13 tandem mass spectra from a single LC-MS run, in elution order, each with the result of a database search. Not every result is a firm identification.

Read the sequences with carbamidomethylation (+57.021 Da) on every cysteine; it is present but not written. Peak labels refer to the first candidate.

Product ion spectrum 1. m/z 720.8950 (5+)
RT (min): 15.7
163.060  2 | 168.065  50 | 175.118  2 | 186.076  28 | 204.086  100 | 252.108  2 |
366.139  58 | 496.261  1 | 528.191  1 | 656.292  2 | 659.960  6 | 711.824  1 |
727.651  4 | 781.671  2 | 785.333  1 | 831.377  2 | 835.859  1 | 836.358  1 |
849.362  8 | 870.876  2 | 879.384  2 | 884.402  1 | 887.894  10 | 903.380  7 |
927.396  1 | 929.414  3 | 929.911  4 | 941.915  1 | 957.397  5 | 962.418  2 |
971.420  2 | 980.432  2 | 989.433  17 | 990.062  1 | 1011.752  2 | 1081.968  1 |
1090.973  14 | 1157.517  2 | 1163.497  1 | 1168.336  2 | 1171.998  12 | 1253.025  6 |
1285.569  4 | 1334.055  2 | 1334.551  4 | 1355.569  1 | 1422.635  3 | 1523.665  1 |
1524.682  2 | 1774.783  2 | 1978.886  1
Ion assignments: 175.118 is y(1) | 496.261 is y(4) | 656.292 is y(5) | 785.333 is y(6) | 884.402 is y(7) | 1157.517 is y(9) | 1285.569 is y(11) | 1422.635 is y(12) | 711.824 is y(12)++ | 252.108 is b(2) | 168.065 is HexNAc-2H2O | 186.076 is HexNAc-H2O | 204.086 is HexNAc | 366.139 is HexHexNAc | 528.191 is Hex2HexNAc | 659.960 is Y1+++ | 727.651 is Y2+++ | 781.671 is Y3+++ | 887.894 is Y0++ | 989.433 is Y1++ | 1090.973 is Y2++ | 1171.998 is Y3++ | 1253.025 is Y4++ | 1334.055 is Y5++ | 1774.783 is Y0 | 1334.551 is Y5++ M+1
ID: N[Glycan:HexNAc5Hex5]HTHGACLVECPSHR, 0.90
Calculated mass: 3599.4397 Da
Intensity explained: 86%
Bonds covered: 9 of 14
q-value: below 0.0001

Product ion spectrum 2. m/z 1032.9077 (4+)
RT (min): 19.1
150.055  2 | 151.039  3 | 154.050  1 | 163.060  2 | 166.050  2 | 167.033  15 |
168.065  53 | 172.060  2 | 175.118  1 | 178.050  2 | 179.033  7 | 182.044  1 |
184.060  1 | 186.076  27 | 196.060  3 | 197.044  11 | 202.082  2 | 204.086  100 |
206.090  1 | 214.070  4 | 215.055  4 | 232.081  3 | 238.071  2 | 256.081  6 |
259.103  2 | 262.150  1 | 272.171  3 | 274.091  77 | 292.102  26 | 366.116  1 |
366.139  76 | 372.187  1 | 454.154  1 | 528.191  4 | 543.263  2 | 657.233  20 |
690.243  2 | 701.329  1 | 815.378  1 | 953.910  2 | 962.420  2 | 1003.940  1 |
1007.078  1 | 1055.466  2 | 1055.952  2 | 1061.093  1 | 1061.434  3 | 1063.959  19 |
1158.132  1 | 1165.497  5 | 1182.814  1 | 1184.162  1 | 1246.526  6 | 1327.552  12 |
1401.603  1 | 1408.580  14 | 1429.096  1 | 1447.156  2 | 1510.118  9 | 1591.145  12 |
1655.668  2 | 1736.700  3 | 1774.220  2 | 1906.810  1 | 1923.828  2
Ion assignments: 175.118 is y(1) | 262.150 is y(2) | 543.263 is y(5) | 701.329 is y(7) | 815.378 is y(8) | 202.082 is b(2) | 259.103 is b(3) | 372.187 is b(4) | 168.065 is HexNAc-2H2O | 186.076 is HexNAc-H2O | 204.086 is HexNAc | 274.091 is NeuAc-H2O | 292.102 is NeuAc | 366.139 is HexHexNAc | 528.191 is Hex2HexNAc | 657.233 is HexHexNAcNeuAc | 962.420 is Y0++ | 1063.959 is Y1++ | 1165.497 is Y2++ | 1246.526 is Y3++ | 1327.552 is Y4++ | 1408.580 is Y5++ | 1923.828 is Y0
ID: NSGLYTCQAN[Glycan:HexNAc4Hex5NeuAc2]NSASGHSR, 0.90
Calculated mass: 4127.6014 Da
Intensity explained: 78%
Bonds covered: 8 of 17
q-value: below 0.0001

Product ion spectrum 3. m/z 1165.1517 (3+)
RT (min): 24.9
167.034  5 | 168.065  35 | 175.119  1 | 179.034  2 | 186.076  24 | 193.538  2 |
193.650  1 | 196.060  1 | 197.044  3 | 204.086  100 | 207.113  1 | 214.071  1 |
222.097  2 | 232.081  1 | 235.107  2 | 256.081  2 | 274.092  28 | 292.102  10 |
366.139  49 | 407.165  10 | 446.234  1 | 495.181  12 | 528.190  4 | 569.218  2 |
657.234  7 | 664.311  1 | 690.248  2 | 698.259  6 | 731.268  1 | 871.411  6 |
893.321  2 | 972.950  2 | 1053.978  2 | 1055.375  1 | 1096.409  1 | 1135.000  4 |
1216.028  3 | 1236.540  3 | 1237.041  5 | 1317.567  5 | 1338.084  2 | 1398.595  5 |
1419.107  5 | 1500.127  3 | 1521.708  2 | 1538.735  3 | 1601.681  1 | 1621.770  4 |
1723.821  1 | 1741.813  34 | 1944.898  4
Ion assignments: 175.119 is y(1) | 235.107 is b(2) | 664.311 is b(6) | 207.113 is a(2) | 168.065 is HexNAc-2H2O | 186.076 is HexNAc-H2O | 204.086 is HexNAc | 274.092 is NeuAc-H2O | 292.102 is NeuAc | 366.139 is HexHexNAc | 528.190 is Hex2HexNAc | 657.234 is HexHexNAcNeuAc | 871.411 is Y1++ | 972.950 is Y2++ | 1053.978 is Y3++ | 1135.000 is Y4++ | 1216.028 is Y5++ | 1538.735 is Y0 | 1741.813 is Y1 | 1944.898 is Y2
ID: AYVCGIQNSVSAN[Glycan:HexNAc5Hex4NeuAc1]R, 0.90
Calculated mass: 3492.4343 Da
Intensity explained: 78%
Bonds covered: 3 of 13
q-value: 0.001

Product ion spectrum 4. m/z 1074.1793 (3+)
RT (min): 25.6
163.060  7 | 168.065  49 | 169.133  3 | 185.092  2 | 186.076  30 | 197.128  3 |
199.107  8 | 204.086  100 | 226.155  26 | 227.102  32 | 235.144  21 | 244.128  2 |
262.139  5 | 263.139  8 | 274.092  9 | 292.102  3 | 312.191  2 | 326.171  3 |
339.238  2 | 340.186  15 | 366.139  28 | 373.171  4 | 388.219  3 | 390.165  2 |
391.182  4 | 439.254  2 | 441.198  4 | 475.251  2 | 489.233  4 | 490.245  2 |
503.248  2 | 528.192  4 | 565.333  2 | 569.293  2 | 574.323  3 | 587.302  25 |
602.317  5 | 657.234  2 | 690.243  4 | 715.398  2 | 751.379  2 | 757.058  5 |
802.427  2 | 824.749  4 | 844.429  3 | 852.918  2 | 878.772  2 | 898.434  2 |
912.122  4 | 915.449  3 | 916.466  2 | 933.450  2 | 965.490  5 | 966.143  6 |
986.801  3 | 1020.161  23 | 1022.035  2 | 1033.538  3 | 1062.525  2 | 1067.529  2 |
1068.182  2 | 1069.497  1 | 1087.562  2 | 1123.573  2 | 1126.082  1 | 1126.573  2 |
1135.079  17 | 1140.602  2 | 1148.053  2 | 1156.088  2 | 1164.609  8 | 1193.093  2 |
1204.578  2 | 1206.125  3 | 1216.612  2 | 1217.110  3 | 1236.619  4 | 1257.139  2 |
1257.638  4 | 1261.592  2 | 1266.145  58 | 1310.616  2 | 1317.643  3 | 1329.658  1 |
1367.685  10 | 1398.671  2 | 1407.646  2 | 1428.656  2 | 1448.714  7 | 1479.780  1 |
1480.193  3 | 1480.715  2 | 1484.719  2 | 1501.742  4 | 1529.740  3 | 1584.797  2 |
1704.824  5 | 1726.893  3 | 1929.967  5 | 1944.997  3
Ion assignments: 262.139 is y(2) | 391.182 is y(3) | 490.245 is y(4) | 587.302 is y(5) | 715.398 is y(6) | 802.427 is y(7) | 916.466 is y(8) | 1204.578 is y(11) | 1501.742 is y(14) | 751.379 is y(14)++ | 1726.893 is y(16) | 1033.538 is y(19)++ | 263.139 is b(2) | 489.233 is b(4) | 602.317 is b(5) | 244.128 is y(2)-H2O | 373.171 is y(3)-H2O | 569.293 is y(5)-H2O | 1484.719 is y(14)-NH3 | 235.144 is a(2) | 574.323 is a(5) | 168.065 is HexNAc-2H2O | 186.076 is HexNAc-H2O | 204.086 is HexNAc | 366.139 is HexHexNAc | 528.192 is Hex2HexNAc | 844.429 is Y1+++ | 912.122 is Y2+++ | 966.143 is Y3+++ | 1020.161 is Y4+++ | 1164.609 is Y0++ | 1266.145 is Y1++ | 1367.685 is Y2++ | 1448.714 is Y3++ | 1529.740 is Y4++ | 169.133 is PV-CO internal | 185.092 is PS internal | 197.128 is PV internal | 199.107 is PE-CO internal | 226.155 is PK internal | 227.102 is PE internal | 326.171 is PVE internal | 339.238 is LPK internal | 340.186 is PEL internal | 390.165 is YPE internal | 441.198 is PVED internal | 503.248 is YPEL internal | 565.333 is PELPK internal
ID: VYPELPKPSISSN[Glycan:HexNAc2Hex3]NSKPVEDK, 0.90
Calculated mass: 3219.5181 Da
Intensity explained: 78%
Bonds covered: 12 of 20
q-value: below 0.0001

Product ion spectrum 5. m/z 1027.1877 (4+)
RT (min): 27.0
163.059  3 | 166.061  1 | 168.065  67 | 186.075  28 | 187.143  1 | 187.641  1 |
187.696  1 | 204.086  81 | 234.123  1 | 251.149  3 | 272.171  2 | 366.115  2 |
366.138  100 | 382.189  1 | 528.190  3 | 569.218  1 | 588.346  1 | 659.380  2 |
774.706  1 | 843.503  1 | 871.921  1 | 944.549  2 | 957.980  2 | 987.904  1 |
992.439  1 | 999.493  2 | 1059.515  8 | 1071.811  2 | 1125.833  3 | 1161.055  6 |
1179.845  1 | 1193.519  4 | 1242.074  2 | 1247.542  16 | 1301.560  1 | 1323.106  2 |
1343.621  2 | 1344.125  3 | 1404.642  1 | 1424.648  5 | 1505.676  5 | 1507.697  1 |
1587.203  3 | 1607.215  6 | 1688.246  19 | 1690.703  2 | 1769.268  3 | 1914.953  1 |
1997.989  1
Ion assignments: 272.171 is y(2) | 588.346 is y(5) | 659.380 is y(6) | 843.503 is y(8) | 944.549 is y(9) | 251.149 is b(2) | 382.189 is b(3) | 168.065 is HexNAc-2H2O | 186.075 is HexNAc-H2O | 204.086 is HexNAc | 366.138 is HexHexNAc | 528.190 is Hex2HexNAc | 957.980 is Y0++ | 1059.515 is Y1++ | 1161.055 is Y2++ | 1242.074 is Y3++ | 1323.106 is Y4++ | 1914.953 is Y0
ID: IHMDCSN[Glycan:HexNAc6Hex6]LTALATSKPR, 0.90
Calculated mass: 4104.7383 Da
Intensity explained: 76%
Bonds covered: 7 of 16
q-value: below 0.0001

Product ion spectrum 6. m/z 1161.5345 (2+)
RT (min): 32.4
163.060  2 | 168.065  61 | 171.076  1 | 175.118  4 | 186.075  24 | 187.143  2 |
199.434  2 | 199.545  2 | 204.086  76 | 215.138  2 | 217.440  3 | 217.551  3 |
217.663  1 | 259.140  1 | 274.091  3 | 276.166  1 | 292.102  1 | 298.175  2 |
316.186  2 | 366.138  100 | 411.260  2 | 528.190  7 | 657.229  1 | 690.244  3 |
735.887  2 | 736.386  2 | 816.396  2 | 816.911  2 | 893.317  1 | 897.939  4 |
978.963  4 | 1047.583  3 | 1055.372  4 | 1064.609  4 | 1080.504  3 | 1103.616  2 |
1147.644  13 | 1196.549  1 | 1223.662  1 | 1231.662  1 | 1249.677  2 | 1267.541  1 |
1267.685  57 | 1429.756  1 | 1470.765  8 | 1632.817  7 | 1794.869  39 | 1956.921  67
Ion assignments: 175.118 is y(1) | 276.166 is y(2) | 215.138 is b(2) | 316.186 is b(3) | 259.140 is y(2)-NH3 | 298.175 is b(3)-H2O | 411.260 is b(4)-H2O | 187.143 is a(2) | 168.065 is HexNAc-2H2O | 186.075 is HexNAc-H2O | 204.086 is HexNAc | 366.138 is HexHexNAc | 528.190 is Hex2HexNAc | 735.887 is Y2++ | 816.911 is Y3++ | 897.939 is Y4++ | 978.963 is Y5++ | 1064.609 is Y0 | 1267.685 is Y1 | 1470.765 is Y2 | 1632.817 is Y3 | 1794.869 is Y4 | 1956.921 is Y5 | 736.386 is Y2++ M+1
ID: TLTLFNVTR plus an N-glycan near 1257 Da; its composition is open, 0.90

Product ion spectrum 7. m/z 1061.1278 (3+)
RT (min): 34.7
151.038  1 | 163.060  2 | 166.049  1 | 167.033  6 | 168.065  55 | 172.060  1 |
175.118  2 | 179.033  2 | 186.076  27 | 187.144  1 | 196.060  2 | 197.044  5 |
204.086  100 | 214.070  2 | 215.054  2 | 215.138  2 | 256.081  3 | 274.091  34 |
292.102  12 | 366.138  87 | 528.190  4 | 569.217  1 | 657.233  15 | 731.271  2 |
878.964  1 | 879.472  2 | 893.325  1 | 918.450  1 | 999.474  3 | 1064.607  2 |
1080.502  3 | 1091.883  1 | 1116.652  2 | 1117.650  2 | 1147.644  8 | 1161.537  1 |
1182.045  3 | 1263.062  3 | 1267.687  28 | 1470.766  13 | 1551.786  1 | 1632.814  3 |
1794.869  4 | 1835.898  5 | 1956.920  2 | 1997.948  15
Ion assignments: 175.118 is y(1) | 215.138 is b(2) | 187.144 is a(2) | 168.065 is HexNAc-2H2O | 186.076 is HexNAc-H2O | 204.086 is HexNAc | 274.091 is NeuAc-H2O | 292.102 is NeuAc | 366.138 is HexHexNAc | 528.190 is Hex2HexNAc | 657.233 is HexHexNAcNeuAc | 1064.607 is Y0 | 1267.687 is Y1 | 1470.766 is Y2 | 1632.814 is Y3 | 1794.869 is Y4 | 1956.920 is Y5
ID: TLTLFN[Glycan:HexNAc5Hex5NeuAc1]VTR, 0.90
Calculated mass: 3180.3590 Da
Intensity explained: 83%
Bonds covered: 2 of 8
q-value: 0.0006

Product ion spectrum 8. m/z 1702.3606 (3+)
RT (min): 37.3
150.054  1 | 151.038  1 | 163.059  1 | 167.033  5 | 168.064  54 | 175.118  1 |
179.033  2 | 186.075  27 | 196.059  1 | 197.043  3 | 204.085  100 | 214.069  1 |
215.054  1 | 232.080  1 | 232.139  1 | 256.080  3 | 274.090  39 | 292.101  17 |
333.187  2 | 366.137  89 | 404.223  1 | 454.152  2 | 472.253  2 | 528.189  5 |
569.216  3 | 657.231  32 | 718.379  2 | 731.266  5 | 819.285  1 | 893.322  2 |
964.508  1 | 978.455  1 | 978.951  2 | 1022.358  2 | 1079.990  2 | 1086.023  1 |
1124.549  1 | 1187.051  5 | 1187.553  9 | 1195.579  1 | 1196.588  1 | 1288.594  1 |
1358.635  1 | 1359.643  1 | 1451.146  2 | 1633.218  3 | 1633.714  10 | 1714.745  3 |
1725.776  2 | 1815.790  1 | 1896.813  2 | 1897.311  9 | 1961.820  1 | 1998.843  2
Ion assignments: 175.118 is y(1) | 232.139 is y(2) | 333.187 is y(3) | 404.223 is y(4) | 718.379 is y(7) | 964.508 is y(9) | 1124.549 is y(10) | 1195.579 is y(11) | 1358.635 is y(12) | 978.455 is y(18)++ | 168.064 is HexNAc-2H2O | 186.075 is HexNAc-H2O | 204.085 is HexNAc | 274.090 is NeuAc-H2O | 292.101 is NeuAc | 366.137 is HexHexNAc | 528.189 is Hex2HexNAc | 657.231 is HexHexNAcNeuAc | 1187.051 is Y1++ | 1288.594 is Y2++ | 978.951 is y(18)++ M+1 | 1187.553 is Y1++ M+1 | 1196.588 is y(11) M+1 | 1359.643 is y(12) M+1
ID: ITPNNN[Glycan:HexNAc6Hex7NeuAc2]GTYACFVSNLATGR, 0.90
Calculated mass: 5104.0641 Da
Intensity explained: 84%
Bonds covered: 10 of 19
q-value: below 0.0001

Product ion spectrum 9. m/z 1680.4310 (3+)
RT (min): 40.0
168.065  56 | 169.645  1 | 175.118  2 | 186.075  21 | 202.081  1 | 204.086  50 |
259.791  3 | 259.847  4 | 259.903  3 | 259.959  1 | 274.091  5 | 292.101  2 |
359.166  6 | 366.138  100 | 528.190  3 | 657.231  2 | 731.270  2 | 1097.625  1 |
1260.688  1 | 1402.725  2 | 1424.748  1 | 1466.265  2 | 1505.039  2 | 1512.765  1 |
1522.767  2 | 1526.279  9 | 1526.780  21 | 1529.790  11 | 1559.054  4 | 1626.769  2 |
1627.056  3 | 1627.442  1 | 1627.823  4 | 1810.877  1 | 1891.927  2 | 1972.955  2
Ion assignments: 175.118 is y(1) | 359.166 is b(3) | 1097.625 is b(10) | 1260.688 is b(11) | 1529.790 is b(14) | 1512.765 is b(14)-NH3 | 168.065 is HexNAc-2H2O | 186.075 is HexNAc-H2O | 204.086 is HexNAc | 366.138 is HexHexNAc | 528.190 is Hex2HexNAc | 1424.748 is Y0++ | 1526.279 is Y1++ | 1627.823 is Y2++ | 1526.780 is Y1++ M+1
ID: RSDSVILNVLYGPDAPTISPLNTSYR carrying about 2191 Da of N-glycan of unsettled composition, 0.90

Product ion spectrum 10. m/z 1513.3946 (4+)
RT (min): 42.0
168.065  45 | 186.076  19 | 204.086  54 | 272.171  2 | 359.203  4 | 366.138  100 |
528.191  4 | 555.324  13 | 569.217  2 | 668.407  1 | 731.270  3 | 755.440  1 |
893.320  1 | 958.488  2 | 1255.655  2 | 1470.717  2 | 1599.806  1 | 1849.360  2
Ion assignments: -
ID: not identified

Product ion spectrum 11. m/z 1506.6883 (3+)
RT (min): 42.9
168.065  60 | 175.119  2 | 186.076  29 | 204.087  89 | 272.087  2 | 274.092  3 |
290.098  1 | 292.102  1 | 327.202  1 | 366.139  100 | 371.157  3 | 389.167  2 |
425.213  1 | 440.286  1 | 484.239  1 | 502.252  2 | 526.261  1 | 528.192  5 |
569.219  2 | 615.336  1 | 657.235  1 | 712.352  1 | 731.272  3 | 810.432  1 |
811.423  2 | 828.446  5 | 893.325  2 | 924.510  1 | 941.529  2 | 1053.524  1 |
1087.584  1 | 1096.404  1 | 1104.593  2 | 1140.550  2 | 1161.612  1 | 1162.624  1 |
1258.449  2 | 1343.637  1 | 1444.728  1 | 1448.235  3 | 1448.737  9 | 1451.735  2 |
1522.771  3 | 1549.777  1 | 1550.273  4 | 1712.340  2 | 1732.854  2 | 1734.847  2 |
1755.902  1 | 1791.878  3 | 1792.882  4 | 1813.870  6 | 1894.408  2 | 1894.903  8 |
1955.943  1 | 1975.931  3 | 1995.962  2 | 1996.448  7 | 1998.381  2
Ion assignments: 175.119 is y(1) | 425.213 is y(3) | 526.261 is y(4) | 290.098 is b(3) | 389.167 is b(4) | 502.252 is b(5) | 615.336 is b(6) | 828.446 is b(8) | 941.529 is b(9) | 1104.593 is b(10) | 1161.612 is b(11) | 1444.728 is b(14) | 1755.902 is b(17) | 272.087 is b(3)-H2O | 371.157 is b(4)-H2O | 484.239 is b(5)-H2O | 712.352 is b(7)-NH3 | 810.432 is b(8)-H2O | 811.423 is b(8)-NH3 | 924.510 is b(9)-NH3 | 168.065 is HexNAc-2H2O | 186.076 is HexNAc-H2O | 204.087 is HexNAc | 366.139 is HexHexNAc | 528.192 is Hex2HexNAc | 1448.235 is Y1++ | 1549.777 is Y2++ | 327.202 is LNV internal | 440.286 is VILN internal | 1162.624 is b(11) M+1 | 1448.737 is Y1++ M+1 | 1550.273 is Y2++ M+1
ID: SDSVILNVLYGPDAPTISPLNTSYR carrying about 1826 Da of N-glycan of unsettled composition, 0.90

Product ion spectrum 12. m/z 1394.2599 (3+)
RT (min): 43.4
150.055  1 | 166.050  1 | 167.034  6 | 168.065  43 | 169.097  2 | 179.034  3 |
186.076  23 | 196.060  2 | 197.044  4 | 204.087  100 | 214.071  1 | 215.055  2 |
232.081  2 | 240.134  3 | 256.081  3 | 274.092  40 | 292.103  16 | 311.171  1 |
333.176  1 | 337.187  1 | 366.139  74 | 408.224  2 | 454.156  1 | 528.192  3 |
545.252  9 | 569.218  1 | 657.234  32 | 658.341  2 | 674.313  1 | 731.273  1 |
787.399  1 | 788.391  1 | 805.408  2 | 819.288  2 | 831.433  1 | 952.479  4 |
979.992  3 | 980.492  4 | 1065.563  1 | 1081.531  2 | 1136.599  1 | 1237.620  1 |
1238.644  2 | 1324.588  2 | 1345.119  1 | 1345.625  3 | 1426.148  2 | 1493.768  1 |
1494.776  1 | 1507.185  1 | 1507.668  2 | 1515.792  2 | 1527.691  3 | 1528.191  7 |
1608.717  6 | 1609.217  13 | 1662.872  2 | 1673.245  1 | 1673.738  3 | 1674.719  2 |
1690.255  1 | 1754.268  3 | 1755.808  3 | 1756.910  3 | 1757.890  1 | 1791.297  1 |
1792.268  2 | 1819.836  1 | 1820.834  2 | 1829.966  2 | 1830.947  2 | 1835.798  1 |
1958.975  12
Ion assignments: -
ID: none found

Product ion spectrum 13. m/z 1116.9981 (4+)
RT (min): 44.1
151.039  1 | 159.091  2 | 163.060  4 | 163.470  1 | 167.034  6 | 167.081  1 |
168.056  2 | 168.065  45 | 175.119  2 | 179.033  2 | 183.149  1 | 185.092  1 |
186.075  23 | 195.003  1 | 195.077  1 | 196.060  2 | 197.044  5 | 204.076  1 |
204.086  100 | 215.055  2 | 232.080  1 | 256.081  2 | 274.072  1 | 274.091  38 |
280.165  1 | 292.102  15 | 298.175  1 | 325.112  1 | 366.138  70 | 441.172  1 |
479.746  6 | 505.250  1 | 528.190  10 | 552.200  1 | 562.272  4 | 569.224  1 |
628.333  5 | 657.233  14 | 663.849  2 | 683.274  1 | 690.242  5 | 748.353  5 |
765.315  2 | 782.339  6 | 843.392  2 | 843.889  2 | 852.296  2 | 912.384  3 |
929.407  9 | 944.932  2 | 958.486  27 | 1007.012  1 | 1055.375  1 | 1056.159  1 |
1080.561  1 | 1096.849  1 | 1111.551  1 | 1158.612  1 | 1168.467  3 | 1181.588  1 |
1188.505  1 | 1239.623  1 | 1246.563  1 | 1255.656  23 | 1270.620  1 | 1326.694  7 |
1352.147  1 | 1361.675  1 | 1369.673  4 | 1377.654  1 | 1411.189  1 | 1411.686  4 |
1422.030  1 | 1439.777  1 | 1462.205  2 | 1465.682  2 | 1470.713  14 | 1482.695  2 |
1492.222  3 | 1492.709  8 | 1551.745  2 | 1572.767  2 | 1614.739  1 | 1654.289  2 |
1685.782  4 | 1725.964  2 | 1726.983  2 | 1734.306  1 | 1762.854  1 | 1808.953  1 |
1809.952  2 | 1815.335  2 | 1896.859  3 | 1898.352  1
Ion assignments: 175.119 is y(1) | 505.250 is y(4) | 562.272 is y(5) | 748.353 is y(6) | 958.486 is y(8) | 479.746 is y(8)++ | 1158.612 is y(10) | 1255.656 is y(11) | 628.333 is y(11)++ | 1326.694 is y(12) | 663.849 is y(12)++ | 1439.777 is y(13) | 1808.953 is y(17) | 683.274 is b(6) | 782.339 is b(7) | 929.407 is b(8) | 1482.695 is b(14) | 195.077 is b(2)-NH3 | 765.315 is b(7)-NH3 | 912.384 is b(8)-NH3 | 1465.682 is b(14)-NH3 | 1762.854 is b(17)-NH3 | 168.065 is HexNAc-2H2O | 186.075 is HexNAc-H2O | 204.086 is HexNAc | 366.138 is HexHexNAc | 528.190 is Hex2HexNAc | 1470.713 is Y1++ | 1734.306 is Y4++ | 1815.335 is Y5++ | 167.081 is PS-H2O internal | 185.092 is PS internal | 280.165 is PSI-H2O internal | 298.175 is PSI internal | 441.172 is PNND internal | 159.091 is imm(W) | 1809.952 is y(17) M+1
ID: NPNNDQVFPNGTLAPSIPIWGGSWR plus an N-glycan near 1728 Da; its composition is open, 0.90

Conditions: Digest: trypsin. How were the ions fragmented? By HCD.